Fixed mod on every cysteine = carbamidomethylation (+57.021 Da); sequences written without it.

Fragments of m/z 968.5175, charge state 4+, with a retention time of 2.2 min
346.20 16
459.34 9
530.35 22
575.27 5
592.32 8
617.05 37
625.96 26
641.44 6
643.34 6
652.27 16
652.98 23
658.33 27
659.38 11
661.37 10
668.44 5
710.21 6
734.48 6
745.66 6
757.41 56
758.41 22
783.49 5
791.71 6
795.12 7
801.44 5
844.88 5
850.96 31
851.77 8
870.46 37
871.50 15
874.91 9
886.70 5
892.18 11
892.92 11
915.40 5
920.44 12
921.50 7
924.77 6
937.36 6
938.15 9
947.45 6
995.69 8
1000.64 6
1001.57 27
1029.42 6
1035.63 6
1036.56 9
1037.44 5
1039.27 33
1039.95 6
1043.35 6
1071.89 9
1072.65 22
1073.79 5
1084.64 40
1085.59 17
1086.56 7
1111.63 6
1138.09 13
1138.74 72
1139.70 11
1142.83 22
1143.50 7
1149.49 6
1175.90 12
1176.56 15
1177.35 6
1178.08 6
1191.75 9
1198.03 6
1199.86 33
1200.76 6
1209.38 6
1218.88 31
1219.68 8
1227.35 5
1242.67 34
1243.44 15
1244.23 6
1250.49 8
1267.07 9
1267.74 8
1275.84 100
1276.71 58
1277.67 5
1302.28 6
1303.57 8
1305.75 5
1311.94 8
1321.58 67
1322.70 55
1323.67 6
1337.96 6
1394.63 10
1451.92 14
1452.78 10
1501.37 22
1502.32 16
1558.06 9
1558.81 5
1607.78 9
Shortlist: unassigned
Observed mass: 3870.041 Da

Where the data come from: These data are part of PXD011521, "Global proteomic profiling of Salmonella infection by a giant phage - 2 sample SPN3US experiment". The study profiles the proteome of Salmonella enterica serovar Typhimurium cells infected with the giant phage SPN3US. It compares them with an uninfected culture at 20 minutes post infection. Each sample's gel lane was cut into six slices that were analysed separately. The proteins underwent trypsin digestion. What were the spectra measured on? LTQ Orbitrap Velos. Fragment tolerance: 0.5 m/z.